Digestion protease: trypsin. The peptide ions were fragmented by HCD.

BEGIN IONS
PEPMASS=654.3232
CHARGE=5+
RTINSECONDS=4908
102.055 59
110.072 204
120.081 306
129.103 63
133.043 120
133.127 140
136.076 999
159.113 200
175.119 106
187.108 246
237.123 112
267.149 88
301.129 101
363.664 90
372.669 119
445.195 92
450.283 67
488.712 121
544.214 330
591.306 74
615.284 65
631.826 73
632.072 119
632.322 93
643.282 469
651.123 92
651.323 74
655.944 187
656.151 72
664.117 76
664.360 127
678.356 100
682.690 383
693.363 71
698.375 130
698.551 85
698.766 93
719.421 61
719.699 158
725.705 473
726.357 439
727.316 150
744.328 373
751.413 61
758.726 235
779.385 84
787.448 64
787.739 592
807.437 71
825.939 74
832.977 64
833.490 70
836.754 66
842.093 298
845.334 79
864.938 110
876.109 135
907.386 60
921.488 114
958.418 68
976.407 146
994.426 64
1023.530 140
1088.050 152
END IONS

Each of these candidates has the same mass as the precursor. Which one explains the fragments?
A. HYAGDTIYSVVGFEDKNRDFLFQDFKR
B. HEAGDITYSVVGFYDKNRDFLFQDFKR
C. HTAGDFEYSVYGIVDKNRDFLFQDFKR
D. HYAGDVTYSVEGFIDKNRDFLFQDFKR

(D)
Ion matches (b and y): 7 for A, 6 for B, 5 for C and 20 for D.

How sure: high, 99%
Fragment annotation:
175.119	y1
450.283	y3
693.363	y5
807.437	y12^2
864.938	y13^2
921.488	y14^2
1023.530	y16^2
682.690	y16^3
1088.050	y17^2
725.705	y17^3
758.726	y18^3
787.739	y19^3
842.093	y20^3
301.129	b2
544.214	b5
643.282	b6
744.328	b7
372.669	b7^2
907.386	b8
994.426	b9
363.664	b7-H2O^2
445.195	b8-H2O^2
976.407	b9-H2O
488.712	b9-H2O^2
615.284	a6
159.113	int. SV-CO
187.108	int. SV
102.055	immonium E
110.072	immonium H
120.081	immonium F
136.076	immonium Y